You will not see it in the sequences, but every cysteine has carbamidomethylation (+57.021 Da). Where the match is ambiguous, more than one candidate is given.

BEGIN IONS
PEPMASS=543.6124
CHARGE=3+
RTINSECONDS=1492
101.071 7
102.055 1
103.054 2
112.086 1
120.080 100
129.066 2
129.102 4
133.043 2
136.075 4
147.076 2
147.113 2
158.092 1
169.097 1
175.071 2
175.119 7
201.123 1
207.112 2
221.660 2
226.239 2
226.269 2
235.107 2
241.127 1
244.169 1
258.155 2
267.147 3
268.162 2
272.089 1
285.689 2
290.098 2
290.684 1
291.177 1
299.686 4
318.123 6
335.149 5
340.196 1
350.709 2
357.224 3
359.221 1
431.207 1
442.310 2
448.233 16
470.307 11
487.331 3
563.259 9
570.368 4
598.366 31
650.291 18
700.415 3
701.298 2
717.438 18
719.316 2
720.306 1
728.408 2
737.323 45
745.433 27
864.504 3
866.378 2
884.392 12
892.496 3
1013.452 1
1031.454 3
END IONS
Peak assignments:
175.119: y1
335.149: y2
448.233: y3
563.259: y4
650.291: y5
737.323: y6
884.392: y7
1031.454: y8
258.155: b2
357.224: b3
470.307: b4
598.366: b5
299.686: b5^2
745.433: b6
892.496: b7
158.092: y1-17
318.123: y2-17
431.207: y3-17
719.316: y6-18
866.378: y7-18
1013.452: y8-18
241.127: b2-17
340.196: b3-17
290.684: b5-18^2
291.177: b5-17^2
728.408: b6-17
442.310: a4
570.368: a5
717.438: a6
864.504: a7
147.076: SS-28 internal
175.071: SS internal
207.112: FS-28 internal
235.107: FS internal
272.089: SSD-18 internal
290.098: SSD internal
101.071: Imm-Q
112.086: Imm-R-17
120.080: Imm-F
133.043: Imm-C(cam)
Match: TRVLQFFSSDICR
Confidence: 99%
Modifications: only the fixed ones | Chemical formula: C71H113N21O21S | Theoretical neutral mass: 1627.8141 Da | Precursor mass error: +0.8 ppm | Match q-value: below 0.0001

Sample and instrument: The digestion used trypsin. Instrument = Orbitrap Exploris 480.